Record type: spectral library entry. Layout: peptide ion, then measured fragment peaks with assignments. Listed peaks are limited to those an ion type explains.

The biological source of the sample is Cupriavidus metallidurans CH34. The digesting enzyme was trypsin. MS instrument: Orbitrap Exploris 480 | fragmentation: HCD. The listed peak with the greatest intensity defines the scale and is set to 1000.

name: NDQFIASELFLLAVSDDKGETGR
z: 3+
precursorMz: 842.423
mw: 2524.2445
mzs: [175.119, 185.129, 202.082, 215.139, 230.077, 233.165, 243.133, 244.093, 261.160, 270.109, 284.198, 288.119, 333.188, 341.109, 358.136, 401.206, 505.204, 567.772, 647.346, 754.391, 762.373, 877.401, 954.494, 964.432, 995.489, 1063.501, 1084.568, 1134.534, 1247.616, 1360.710, 1507.771, 1620.862]
intensities: [348, 185, 177, 163, 375, 93, 152, 178, 276, 134, 205, 132, 108, 234, 859, 193, 392, 120, 334, 213, 355, 139, 273, 722, 112, 650, 139, 1000, 699, 410, 292, 130]
assignment: ["y(1)", "int. IA", "a(2)", "int. EL-CO", "b(2)", "int. FI-CO", "int. EL", "int. DQ", "int. FI", "int. ASE-H2O", "int. LAV", "int. ASE", "y(3)", "b(3)-NH3", "b(3)", "int. IASE", "b(4)", "y(11)^2+", "y(6)", "y(14)^2+", "y(7)", "y(8)", "y(18)^2+", "y(9)", "b(18)-NH3^2+", "y(10)", "y(20)^2+", "y(11)", "y(12)", "y(13)", "y(14)", "y(15)"]
Match probability: 0.99

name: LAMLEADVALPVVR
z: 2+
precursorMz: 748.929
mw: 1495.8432
mzs: [157.133, 158.092, 159.076, 169.134, 171.113, 175.090, 175.119, 183.149, 185.129, 187.072, 197.128, 203.085, 211.145, 215.139, 217.137, 243.134, 245.131, 257.161, 286.139, 310.213, 314.171, 316.168, 357.177, 374.176, 445.210, 453.282, 470.310, 583.394, 654.430, 753.499, 868.527, 939.563, 1050.587, 1068.602, 1181.687, 1312.739]
intensities: [297, 68, 81, 174, 107, 73, 384, 77, 719, 64, 320, 106, 56, 113, 314, 172, 159, 103, 269, 68, 189, 584, 69, 60, 89, 171, 490, 236, 670, 607, 667, 940, 104, 1000, 464, 150]
assignment: ["a(2)", "y(1)-NH3", "int. AD-CO", "int. PV-CO", "int. VA", "int. AM-CO", "y(1)", "int. LP-CO", "b(2)", "int. AD", "int. PV", "int. AM", "int. LP", "int. LE-CO", "int. ML-CO", "int. LE", "int. ML", "y(2)-NH3", "int. ADV", "int. LPV", "int. LEA", "b(3)", "int. ADVA", "int. MLE", "int. AMLE", "y(4)-NH3", "y(4)", "y(5)", "y(6)", "y(7)", "y(8)", "y(9)", "y(10)-H2O", "y(10)", "y(11)", "y(12)"]
Match probability: 0.99

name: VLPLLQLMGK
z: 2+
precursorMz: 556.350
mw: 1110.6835
mzs: [129.102, 130.086, 147.113, 183.149, 185.165, 186.123, 199.180, 204.134, 211.144, 213.159, 227.176, 242.150, 310.213, 324.228, 335.175, 355.233, 373.193, 423.297, 430.208, 448.258, 450.273, 452.286, 468.319, 486.274, 506.812, 559.290, 565.370, 576.316, 689.401, 696.411, 802.485, 899.537]
intensities: [171, 52, 120, 742, 1000, 60, 60, 254, 450, 392, 32, 183, 30, 152, 210, 186, 35, 20, 16, 199, 434, 273, 41, 38, 14, 112, 189, 151, 677, 57, 399, 435]
assignment: ["y(1)-H2O", "y(1)-NH3", "y(1)", "int. LP-CO", "a(2)", "y(2)-H2O", "int. LL-CO", "y(2)", "int. LP", "b(2)", "int. LL", "int. LQ", "b(3)", "int. LPL", "y(3)", "int. LLQ", "int. QLM", "b(4)", "int. QLMG", "y(4)", "y(8)^2+", "int. PLLQ", "int. LLQL", "int. LQLM", "y(9)^2+", "y(5)-NH3", "int. PLLQL", "y(5)", "y(6)", "int. PLLQLM", "y(7)", "y(8)"]
Match probability: 0.99